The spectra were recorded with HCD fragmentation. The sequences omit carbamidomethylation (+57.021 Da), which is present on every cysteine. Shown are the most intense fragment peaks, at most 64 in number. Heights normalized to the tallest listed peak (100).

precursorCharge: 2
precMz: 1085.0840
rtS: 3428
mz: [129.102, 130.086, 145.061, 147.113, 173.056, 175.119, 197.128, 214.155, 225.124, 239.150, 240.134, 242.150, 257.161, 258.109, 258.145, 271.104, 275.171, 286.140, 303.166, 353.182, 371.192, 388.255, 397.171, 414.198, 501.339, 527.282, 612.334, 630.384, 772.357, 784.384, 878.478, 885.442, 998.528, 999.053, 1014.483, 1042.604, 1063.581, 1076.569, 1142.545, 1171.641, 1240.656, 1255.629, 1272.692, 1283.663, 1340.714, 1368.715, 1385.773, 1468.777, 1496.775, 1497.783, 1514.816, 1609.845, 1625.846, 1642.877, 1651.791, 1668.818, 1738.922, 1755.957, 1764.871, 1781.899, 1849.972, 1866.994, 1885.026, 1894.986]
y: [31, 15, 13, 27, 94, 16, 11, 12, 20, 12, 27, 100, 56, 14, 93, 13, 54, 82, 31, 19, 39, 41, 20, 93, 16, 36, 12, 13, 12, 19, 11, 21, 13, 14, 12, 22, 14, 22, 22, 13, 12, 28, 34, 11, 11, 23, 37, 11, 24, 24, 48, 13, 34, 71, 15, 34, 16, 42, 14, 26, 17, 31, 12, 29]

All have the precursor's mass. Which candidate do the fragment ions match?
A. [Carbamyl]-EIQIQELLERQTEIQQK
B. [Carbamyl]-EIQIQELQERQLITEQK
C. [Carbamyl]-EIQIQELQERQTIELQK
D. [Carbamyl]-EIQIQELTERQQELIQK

Best fit: D

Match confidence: very high
Identified fragments: 129.102 [y1-H2O]; 130.086 [y1-NH3]; 145.061 [a1]; 147.113 [y1]; 173.056 [b1]; 214.155 [internal-IQ-CO]; 242.150 [internal-IQ]; 257.161 [y2-H2O]; 258.109 [internal-QE]; 258.145 [a2]; 275.171 [y2]; 286.140 [b2]; 353.182 [internal-IQE-H2O]; 371.192 [internal-IQE]; 388.255 [y3]; 397.171 [b3-NH3]; 414.198 [b3]; 501.339 [y4]; 527.282 [b4]; 630.384 [y5]; 784.384 [b6]; 878.478 [y14^2+]; 999.053 [y16^2+]; 1042.604 [y8]; 1076.569 [precursor-NH3^2+]; 1171.641 [y9]; 1272.692 [y10]; 1283.663 [b10]; 1385.773 [y11]; 1497.783 [y12-NH3]; 1514.816 [y12]; 1625.846 [y13-NH3]; 1642.877 [y13]; 1651.791 [b13-NH3]; 1668.818 [b13]; 1738.922 [y14-NH3]; 1755.957 [y14]; 1764.871 [b14-NH3]; 1781.899 [b14]; 1866.994 [y15-NH3]; 1894.986 [b15]